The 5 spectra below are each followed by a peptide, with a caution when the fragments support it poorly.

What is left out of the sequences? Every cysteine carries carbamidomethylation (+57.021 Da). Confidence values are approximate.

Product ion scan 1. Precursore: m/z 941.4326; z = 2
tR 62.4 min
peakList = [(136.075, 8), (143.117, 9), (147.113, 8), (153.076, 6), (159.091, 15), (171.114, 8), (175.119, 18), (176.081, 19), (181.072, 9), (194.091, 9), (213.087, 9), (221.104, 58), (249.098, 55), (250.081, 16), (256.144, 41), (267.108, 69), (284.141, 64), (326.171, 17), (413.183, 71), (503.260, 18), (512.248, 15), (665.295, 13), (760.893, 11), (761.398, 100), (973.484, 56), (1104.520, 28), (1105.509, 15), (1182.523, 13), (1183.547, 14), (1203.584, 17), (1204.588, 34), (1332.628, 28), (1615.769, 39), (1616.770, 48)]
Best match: EHPWEVMPDLYFYR
Estimated confidence: firm, 99%
Molecular formula: C90H120N20O23S
Share of listed intensity explained: 73%
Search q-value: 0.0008
Assignments: {"immonium Y": 136.075, "immonium W": 159.091, "y1": 175.119, "int. PD": 213.087, "b2-H2O": 249.098, "int. PW-CO": 256.144, "b2": 267.108, "int. PW": 284.141, "int. PDL": 326.171, "int. PWE": 413.183, "int. PWEV": 512.248, "y5": 761.398, "y7": 973.484, "y8": 1104.520, "y9": 1203.584, "y10": 1332.628, "y12": 1615.769, "y12+i": 1616.770}

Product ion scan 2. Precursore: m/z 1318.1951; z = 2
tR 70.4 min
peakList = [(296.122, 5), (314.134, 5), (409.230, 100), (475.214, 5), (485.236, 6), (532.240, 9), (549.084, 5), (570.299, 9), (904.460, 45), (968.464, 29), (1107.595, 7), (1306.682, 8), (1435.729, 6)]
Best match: LISPESTVM[Oxidation]LLEAQAATGGIIDPHR
Estimated confidence: tentative, 60%
Other possibilities: anything else - tentative, 40%
Assignments: {"int. SPE-H2O": 296.122, "int. SPE": 314.134, "y3": 409.230, "y11": 1107.595, "y13": 1306.682, "y14": 1435.729}

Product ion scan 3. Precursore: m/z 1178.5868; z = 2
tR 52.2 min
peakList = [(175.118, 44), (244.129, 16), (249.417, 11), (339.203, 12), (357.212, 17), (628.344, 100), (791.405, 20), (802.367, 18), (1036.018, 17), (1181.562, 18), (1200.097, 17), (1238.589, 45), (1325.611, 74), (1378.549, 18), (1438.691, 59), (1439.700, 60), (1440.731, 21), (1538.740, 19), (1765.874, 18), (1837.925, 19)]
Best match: KDLYANNVLSGGTTMYPGIADR
Estimated confidence: good, 90%
Molecular formula: C102H162N28O34S
Share of listed intensity explained: 80%
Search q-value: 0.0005
Assignments: {"y1": 175.118, "b2": 244.129, "b3-H2O": 339.203, "b3": 357.212, "y6": 628.344, "y7": 791.405, "b7-NH3": 802.367, "y11": 1181.562, "y12": 1238.589, "y13": 1325.611, "y14": 1438.691, "y14+i": 1439.700, "y17": 1765.874}

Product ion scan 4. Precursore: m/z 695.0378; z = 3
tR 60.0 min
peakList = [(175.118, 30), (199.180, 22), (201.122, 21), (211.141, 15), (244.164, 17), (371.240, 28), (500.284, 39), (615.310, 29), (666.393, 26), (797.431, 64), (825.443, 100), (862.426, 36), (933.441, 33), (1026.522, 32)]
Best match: KPVNVQMLFSNPLDEPVR
Estimated confidence: good, 90%
Molecular formula: C93H151N25O27S
Share of listed intensity explained: 71%
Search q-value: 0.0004
Protein's organism: Homo sapiens
Assignments: {"y1": 175.118, "y3": 371.240, "y4": 500.284, "y5": 615.310, "b6": 666.393, "b7": 797.431, "y7": 825.443, "y9": 1026.522}

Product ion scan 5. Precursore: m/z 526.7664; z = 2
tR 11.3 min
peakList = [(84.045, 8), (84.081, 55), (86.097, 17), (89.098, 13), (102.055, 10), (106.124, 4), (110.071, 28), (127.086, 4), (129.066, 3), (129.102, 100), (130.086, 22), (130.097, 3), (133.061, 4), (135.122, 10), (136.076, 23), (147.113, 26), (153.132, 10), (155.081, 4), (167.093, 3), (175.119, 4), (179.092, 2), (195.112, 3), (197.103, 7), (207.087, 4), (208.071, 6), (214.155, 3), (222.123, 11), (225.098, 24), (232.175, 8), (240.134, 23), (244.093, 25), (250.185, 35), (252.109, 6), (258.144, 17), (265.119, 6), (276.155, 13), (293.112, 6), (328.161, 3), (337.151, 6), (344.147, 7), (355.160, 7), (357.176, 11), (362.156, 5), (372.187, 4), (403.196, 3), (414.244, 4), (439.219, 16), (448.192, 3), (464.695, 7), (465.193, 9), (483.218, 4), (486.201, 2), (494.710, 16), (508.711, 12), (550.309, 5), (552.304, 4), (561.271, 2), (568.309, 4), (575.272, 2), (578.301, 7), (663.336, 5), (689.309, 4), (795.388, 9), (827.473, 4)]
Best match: EKDQIYEK
Estimated confidence: firm, 98%
Molecular formula: C46H73N11O17
Share of listed intensity explained: 52%
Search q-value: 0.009
Protein's organism: Homo sapiens
Assignments: {"immonium E-H2O": 84.045, "immonium K-NH3": 84.081, "immonium L/I": 86.097, "a1": 102.055, "y1-H2O": 129.102, "y1-NH3": 130.086, "immonium Y": 136.076, "y1": 147.113, "b2-H2O": 240.134, "b2": 258.144, "y2": 276.155, "b3-H2O": 355.160, "int. DQI": 357.176, "int. KDQ": 372.187, "y3": 439.219, "b4-H2O": 483.218, "y4": 552.304, "y5-NH3": 663.336, "y6": 795.388}

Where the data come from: Material from Homo sapiens was analysed. The enzyme used for digestion was trypsin. Recorded on LTQ Orbitrap Velos.